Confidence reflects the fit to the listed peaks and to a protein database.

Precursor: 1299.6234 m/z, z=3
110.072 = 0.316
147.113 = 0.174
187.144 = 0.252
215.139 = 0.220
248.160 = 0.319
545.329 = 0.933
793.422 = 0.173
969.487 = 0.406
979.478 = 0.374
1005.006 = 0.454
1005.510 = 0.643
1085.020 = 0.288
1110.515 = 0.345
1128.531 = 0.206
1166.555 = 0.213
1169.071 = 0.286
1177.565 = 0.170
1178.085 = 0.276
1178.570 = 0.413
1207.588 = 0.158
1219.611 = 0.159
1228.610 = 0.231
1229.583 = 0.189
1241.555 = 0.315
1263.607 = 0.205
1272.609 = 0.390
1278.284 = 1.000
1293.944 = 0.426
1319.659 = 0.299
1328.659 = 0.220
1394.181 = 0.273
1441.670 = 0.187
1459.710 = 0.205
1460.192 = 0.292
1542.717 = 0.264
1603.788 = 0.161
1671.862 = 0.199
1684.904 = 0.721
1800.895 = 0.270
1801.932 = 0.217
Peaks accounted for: {"110.072": "Imm-H", "147.113": "y1", "187.144": "a2", "215.139": "b2", "248.160": "y2", "545.329": "y5", "969.487": "b18^2+", "979.478": "y9", "1005.006": "b19^2+", "1005.510": "b19^2+ isotope", "1085.020": "b20^2+", "1110.515": "y10", "1128.531": "b21^2+", "1169.071": "b22-H2O^2+", "1177.565": "y11-CH4SO", "1241.555": "y11", "1263.607": "b24-NH3^2+", "1278.284": "precursor-CH4SO^3+", "1293.944": "precursor-NH3^3+", "1319.659": "b25-H2O^2+", "1328.659": "b25^2+", "1394.181": "b26^2+", "1441.670": "y13", "1542.717": "y14", "1671.862": "b16", "1800.895": "b17"}
ID: TLADAEGDVFRGLQVVEHAC(cam)SVTSLMMGETM(ox)PSITK
Reliability: highly likely, 90%
Competing matches: n/a
Modified residues: carbamidomethylation on C20 and oxidation on M31
Elemental formula: C164H270N44O57S4
Calculated monoisotopic mass: 3895.8464 Da
Protein: Methylmalonate-semialdehyde/malonate-semialdehyde dehydrogenase [acylating], mitochondrial (ALDH6A1, Q02252)
Residues: 130-165
Stretches of unproven order: T1-L2, A3-V16, S24-L25, G28-M31, P32-I34

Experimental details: The origin of the sample is Homo sapiens. Sample conditions: method: Q Exactive, LC-MS/MS. The sample was digested using trypsin. Fragmentation by HCD.